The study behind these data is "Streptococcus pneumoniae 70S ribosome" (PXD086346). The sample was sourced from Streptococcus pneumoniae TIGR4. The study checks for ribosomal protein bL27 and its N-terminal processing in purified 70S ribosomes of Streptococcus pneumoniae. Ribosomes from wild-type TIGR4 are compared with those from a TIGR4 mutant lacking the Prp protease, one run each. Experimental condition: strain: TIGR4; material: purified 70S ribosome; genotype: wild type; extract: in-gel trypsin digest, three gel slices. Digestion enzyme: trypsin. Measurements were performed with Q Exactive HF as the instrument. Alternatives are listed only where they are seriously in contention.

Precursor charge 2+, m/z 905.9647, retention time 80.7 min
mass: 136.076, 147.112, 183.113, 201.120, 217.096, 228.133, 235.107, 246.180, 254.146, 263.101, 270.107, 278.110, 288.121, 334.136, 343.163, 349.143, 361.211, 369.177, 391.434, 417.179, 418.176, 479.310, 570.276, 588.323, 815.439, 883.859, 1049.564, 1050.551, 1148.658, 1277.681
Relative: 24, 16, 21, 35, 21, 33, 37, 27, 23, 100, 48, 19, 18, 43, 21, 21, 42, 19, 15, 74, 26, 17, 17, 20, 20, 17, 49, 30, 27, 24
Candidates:
1. FDATVEVAYNLNIDVK - strong, 90%
Chemical formula: C82H127N19O27 | Precursor mass error: -0.0 ppm | Backbone bonds with an ion: 7 of 15 | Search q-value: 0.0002 | From protein: Large ribosomal subunit protein uL1 (rplA, P66095) | Stretches of unproven order: F1-D2, T4-V5, E6-V7, A8-I13
Fragment ions: 147.112 -> y1+ | 246.180 -> y2+ | 361.211 -> y3+ | 1049.564 -> y9+ | 1277.681 -> y11+ | 263.101 -> b2+ | 334.136 -> b3+ | 417.179 -> b4-H2O+ | 235.107 -> a2+ | 228.133 -> int. NL | 278.110 -> int. YN | 136.076 -> imm Y